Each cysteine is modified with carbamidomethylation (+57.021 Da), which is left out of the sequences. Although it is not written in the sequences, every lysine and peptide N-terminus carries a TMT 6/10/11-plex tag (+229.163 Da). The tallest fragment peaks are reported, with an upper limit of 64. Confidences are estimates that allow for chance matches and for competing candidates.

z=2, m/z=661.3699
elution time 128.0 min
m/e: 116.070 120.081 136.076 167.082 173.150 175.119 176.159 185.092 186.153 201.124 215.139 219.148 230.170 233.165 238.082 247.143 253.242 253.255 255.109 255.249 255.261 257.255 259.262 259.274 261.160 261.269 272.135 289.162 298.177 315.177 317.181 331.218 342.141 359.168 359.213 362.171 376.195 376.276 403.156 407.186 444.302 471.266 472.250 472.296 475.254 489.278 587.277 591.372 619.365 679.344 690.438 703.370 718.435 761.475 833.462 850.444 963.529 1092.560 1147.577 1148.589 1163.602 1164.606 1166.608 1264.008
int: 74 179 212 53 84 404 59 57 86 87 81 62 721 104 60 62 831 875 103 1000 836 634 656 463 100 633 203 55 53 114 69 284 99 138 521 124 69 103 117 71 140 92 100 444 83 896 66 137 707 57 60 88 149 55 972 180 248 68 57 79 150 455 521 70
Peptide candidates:
1. ELFVDLSNR, 99%
PTMs: only the fixed ones
Chemical formula: C56[13C]4H97N14[15N]O18
Explained intensity: 43%
Bonds covered: 8 of 8
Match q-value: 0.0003
Protein: SEL1 protein (MGAL_10B075634, A0A8B6CM89)
Residues: 760-768
Precursor neutral mass: 1320.725 Da
Stretches of unproven order: none
Ions assigned:
833.462	b5
489.278	y4
230.170	tag ion
619.365	b3
359.213	b1
472.296	b2
175.119	y1
331.218	a1
963.529	y8
272.135	y2-NH3
850.444	y7
120.081	immonium F
718.435	b4
444.302	a2
359.168	y3-NH3
591.372	a3
362.171	internal FVD
472.250	y4-NH3
471.266	y4-H2O
703.370	y6
475.254	internal LFVD
376.195	y3
587.277	y5-NH3
690.438	a4
289.162	y2

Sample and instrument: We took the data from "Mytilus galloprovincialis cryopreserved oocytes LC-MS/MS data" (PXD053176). Sample organism: Mytilus galloprovincialis. Conditions of this sample: material: oocytes; multiplexed conditions: seawater control, DMSO 1.5 M, ethylene glycol 1.5 M, each cryoprotectant with flash freezing or monitored slow freezing; fraction: 4. Protein digestion was performed with trypsin. Measurements were performed with LTQ Orbitrap Elite as the instrument.